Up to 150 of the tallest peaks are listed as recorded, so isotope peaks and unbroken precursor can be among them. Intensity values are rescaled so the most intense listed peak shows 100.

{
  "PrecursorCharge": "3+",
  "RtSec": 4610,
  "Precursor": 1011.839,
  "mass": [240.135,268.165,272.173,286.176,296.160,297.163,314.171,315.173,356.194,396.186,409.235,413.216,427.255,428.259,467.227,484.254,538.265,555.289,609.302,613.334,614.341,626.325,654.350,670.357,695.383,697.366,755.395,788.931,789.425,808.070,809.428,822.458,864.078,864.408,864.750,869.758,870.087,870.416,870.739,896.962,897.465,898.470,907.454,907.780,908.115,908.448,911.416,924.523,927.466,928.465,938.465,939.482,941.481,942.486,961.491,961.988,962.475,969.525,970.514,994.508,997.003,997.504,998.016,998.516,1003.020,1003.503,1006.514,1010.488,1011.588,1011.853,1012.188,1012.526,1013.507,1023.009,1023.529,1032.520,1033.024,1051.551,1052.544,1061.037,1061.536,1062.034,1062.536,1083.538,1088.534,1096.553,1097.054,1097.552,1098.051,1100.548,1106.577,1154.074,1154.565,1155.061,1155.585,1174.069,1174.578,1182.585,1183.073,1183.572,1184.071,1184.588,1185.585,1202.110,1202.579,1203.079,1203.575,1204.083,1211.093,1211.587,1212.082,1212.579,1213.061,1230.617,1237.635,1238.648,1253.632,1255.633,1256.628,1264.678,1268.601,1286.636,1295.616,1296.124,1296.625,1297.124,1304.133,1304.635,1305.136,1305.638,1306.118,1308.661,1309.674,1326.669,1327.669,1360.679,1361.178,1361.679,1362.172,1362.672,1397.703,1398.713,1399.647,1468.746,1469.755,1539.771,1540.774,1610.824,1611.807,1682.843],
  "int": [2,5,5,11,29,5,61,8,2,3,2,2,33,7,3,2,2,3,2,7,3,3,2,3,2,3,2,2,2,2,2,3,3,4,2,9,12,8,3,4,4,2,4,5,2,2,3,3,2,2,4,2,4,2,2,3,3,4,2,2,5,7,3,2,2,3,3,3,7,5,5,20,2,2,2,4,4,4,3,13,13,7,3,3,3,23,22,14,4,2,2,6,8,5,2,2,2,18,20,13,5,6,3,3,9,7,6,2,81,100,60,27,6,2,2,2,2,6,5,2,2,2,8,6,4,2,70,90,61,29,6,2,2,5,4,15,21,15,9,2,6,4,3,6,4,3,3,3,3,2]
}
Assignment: (+42.01)-ASLLWGGDAGAAESERLNSHFSNLVHPR (confidence 99%)
Modified residues: acetylation on the N-terminus
Bonds covered: 17 of 27
Source protein: ATP-dependent RNA helicase DDX25 (Ddx25, Q9QY15)
Position in protein: 2-29
Protein's organism: Mus musculus
Observed mass: 3032.495 Da
Fragment assignments: 272.173 y2, 286.176 a3, 296.160 b3-H2O, 297.163 b3-H2O isotope, 314.171 b3, 315.173 b3 isotope, 409.235 y3, 427.255 b4, 428.259 b4 isotope, 613.334 b5, 614.341 b5 isotope, 670.357 b6, 788.931 y13 2+, 822.458 y7, 896.962 y15 2+, 897.465 y15 2+ isotope, 907.454 y25 3+, 961.491 y16 2+, 961.988 y16 2+ isotope, 969.525 y8, 997.003 y17 2+, 997.504 y17 2+ isotope, 1023.529 y18-H2O 2+, 1032.520 y18 2+, 1033.024 y18 2+ isotope, 1061.037 y19 2+, 1061.536 y19 2+ isotope, 1062.034 y19 2+ 2nd isotope, 1062.536 y19 2+ 3rd isotope, 1096.553 y20 2+, 1097.054 y20 2+ isotope, 1097.552 y20 2+ 2nd isotope, 1098.051 y20 2+ 3rd isotope, 1106.577 y9, 1154.074 y21 2+, 1154.565 y21 2+ isotope, 1155.061 y21 2+ 2nd isotope, 1174.069 y22-NH3 2+, 1174.578 y22-NH3 2+ isotope, 1182.585 y22 2+, 1202.579 y23-NH3 2+, 1203.079 y23-NH3 2+ isotope, 1203.575 y23-NH3 2+ 2nd isotope, 1204.083 y23-NH3 2+ 3rd isotope, 1211.093 y23 2+, 1211.587 y23 2+ isotope, 1212.082 y23 2+ 2nd isotope, 1212.579 y23 2+ 3rd isotope, 1295.616 y24-NH3 2+, 1296.124 y24-NH3 2+ isotope, 1296.625 y24-NH3 2+ 2nd isotope, 1297.124 y24-NH3 2+ 3rd isotope, 1304.133 y24 2+, 1304.635 y24 2+ isotope, 1305.136 y24 2+ 2nd isotope, 1305.638 y24 2+ 3rd isotope, 1360.679 y25 2+, 1361.178 y25 2+ isotope, 1361.679 y25 2+ 2nd isotope, 1362.172 y25 2+ 3rd isotope

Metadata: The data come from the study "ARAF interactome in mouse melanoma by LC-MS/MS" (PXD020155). Sampled organism(s): Mus musculus. Sample details: strain: NRAS-mutated mouse melanoma cells; material: cultured melanoma cells; medium: HAM F-12 with 10% fetal bovine serum; extract: anti-ARAF immunoprecipitation, on-bead tryptic digest. Proteins were cut into peptides with trypsin. Note that the data were acquired on Q Exactive HF-X with HCD fragmentation.